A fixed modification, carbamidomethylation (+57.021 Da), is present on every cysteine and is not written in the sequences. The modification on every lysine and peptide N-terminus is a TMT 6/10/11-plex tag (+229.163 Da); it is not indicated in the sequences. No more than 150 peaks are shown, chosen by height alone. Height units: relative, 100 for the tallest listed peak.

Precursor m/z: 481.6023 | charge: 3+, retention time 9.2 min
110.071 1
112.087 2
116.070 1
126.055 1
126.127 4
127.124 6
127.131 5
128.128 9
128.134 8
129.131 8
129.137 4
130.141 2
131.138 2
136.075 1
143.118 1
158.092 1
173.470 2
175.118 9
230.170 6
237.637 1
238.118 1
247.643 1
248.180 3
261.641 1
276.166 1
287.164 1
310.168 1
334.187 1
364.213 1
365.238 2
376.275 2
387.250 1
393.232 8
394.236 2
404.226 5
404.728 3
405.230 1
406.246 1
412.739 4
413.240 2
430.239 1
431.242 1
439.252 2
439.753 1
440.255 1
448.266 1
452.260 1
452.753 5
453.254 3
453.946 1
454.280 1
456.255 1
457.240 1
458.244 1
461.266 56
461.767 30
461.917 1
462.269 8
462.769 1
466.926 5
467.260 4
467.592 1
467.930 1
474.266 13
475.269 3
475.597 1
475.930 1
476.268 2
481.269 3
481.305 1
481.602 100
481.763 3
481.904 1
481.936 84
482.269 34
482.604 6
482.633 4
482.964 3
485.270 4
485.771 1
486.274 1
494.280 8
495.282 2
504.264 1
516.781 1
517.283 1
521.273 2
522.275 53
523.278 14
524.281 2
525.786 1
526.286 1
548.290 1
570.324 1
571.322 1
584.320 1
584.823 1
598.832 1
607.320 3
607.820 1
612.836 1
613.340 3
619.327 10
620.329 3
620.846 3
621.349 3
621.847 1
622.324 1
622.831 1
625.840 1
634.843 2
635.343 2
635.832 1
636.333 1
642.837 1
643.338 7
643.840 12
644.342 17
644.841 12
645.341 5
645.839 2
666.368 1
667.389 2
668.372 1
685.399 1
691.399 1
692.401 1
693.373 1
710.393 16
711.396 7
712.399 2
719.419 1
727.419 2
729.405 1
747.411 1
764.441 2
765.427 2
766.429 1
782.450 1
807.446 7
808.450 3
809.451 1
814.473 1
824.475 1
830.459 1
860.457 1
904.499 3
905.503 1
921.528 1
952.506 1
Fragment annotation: 112.087 Imm-R-NH3, 126.127 reporter, 127.124 reporter, 127.131 reporter, 128.128 reporter, 128.134 reporter, 129.131 reporter, 129.137 reporter, 130.141 reporter, 131.138 reporter, 136.075 Imm-Y, 158.092 y1-NH3, 175.118 y1, 230.170 intact tag, 237.637 y4^2, 276.166 y2, 364.213 y6^2, 365.238 a1, 393.232 b1, 394.236 b1+i, 404.226 y7-NH3^2, 404.728 y7-NH3^2+i, 405.230 y7-NH3^2+2i, 412.739 y7^2, 413.240 y7^2+i, 448.266 int(PPPR), 452.260 y8-H2O^2, 452.753 y8-NH3^2, 453.254 y8-NH3^2+i, 456.255 y4-H2O, 457.240 y4-NH3, 458.244 y4-NH3+i, 461.266 y8^2, 461.767 y8^2+i, 462.269 y8^2+2i, 462.769 y8^2+3i, 474.266 y4, 475.269 y4+i, 475.597 prec-H2O^3, 475.930 prec-H2O^3+i, 476.268 prec-H2O^3+2i, 481.602 prec^3, 481.936 prec^3+i, 482.269 prec^3+2i, 482.604 prec^3+3i, 485.270 b6^2, 485.771 b6^2+i, 486.274 b6^2+2i, 494.280 a2, 495.282 a2+i, 504.264 b2-H2O, 516.781 y9-H2O^2, 517.283 y9-H2O^2+i, 522.275 b2, 523.278 b2+i, 524.281 b2+2i, 525.786 y9^2, 526.286 y9^2+i, 584.320 b8^2, 584.823 b8^2+i, 613.340 y5-NH3, 619.327 b3, 620.329 b3+i, 625.840 b9-H2O^2, 634.843 b9^2, 635.343 b9^2+i, 710.393 y6-NH3, 711.396 y6-NH3+i, 712.399 y6-NH3+2i, 727.419 y6, 807.446 y7-NH3, 808.450 y7-NH3+i, 809.451 y7-NH3+2i, 824.475 y7, 904.499 y8-NH3, 905.503 y8-NH3+i, 921.528 y8, 952.506 b6-NH3
Matches:
#1 YEPPPRPTTR	almost certain
Molecular formula: C62[13C]4H104N17[15N]O18 | Theoretical neutral mass: 1441.7881 Da | Mass error: -2.1 ppm | Intensity explained: 81% | Backbone bonds with an ion: 7 of 9 | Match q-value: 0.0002 | Species: Chaetomium thermophilum | Neutral mass: 1441.785 Da | Stretches of unproven order: P5-R6, P7-T8

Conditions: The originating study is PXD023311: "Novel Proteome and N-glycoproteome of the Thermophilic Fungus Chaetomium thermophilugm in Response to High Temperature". In terms of species, the sample is from Thermochaetoides thermophila. Sample details: strain: CGMCC 3.17990; material: mycelium; medium: CCM medium; time: 3 days growth; temperature: 30, 50 and 55 °C mixed in one TMT set; fraction: 9. Proteins were digested with trypsin. MS instrument: Q Exactive Plus | fragmentation: HCD.